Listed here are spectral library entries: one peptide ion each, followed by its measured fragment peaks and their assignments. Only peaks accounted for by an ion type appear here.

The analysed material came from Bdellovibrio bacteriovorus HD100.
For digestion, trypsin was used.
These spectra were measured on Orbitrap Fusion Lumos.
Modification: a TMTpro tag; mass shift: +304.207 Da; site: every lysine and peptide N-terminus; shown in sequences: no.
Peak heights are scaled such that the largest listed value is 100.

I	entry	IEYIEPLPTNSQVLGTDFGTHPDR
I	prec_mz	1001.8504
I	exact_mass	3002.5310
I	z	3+
171.113 [4.3] (internal LG)
175.118 [9.3] (y1)
199.107 [6.6] (internal PT)
216.096 [4.1] (internal TN)
295.139 [4.3] (internal PTN-H2O)
313.150 [7.4] (internal PTN)
330.140 [3.7] (internal NSQ)
387.197 [27.9] (y3)
390.303 [4.3] (a1)
400.181 [10.3] (internal PTNS)
418.297 [16.6] (b1)
524.256 [9.5] (y4)
528.239 [11.1] (internal PTNSQ)
547.338 [23.0] (b2)
608.293 [3.8] (y11 2+)
627.304 [6.5] (internal PTNSQV)
682.326 [8.7] (y6)
682.403 [4.7] (a3)
710.402 [53.0] (b3)
823.484 [43.4] (b4)
829.391 [35.1] (y7)
921.441 [9.5] (y17 2+)
921.942 [12.3] (y17 2+ iso1)
944.424 [5.5] (y8)
952.527 [100.0] (b5)
1045.467 [7.0] (y9)
1049.574 [14.1] (b6)
1084.481 [3.6] (y10-H2O)
1085.464 [3.8] (y10-NH3)
1102.487 [49.5] (y10)
1134.669 [8.6] (a7)
1162.663 [57.0] (b7)
1198.544 [4.3] (y11-NH3)
1215.572 [37.7] (y11)
1314.639 [18.2] (y12)
1442.699 [4.6] (y13)
1529.733 [7.0] (y14)
1643.771 [5.9] (y15)
1841.875 [10.4] (y17)
//
How sure: firm, 99%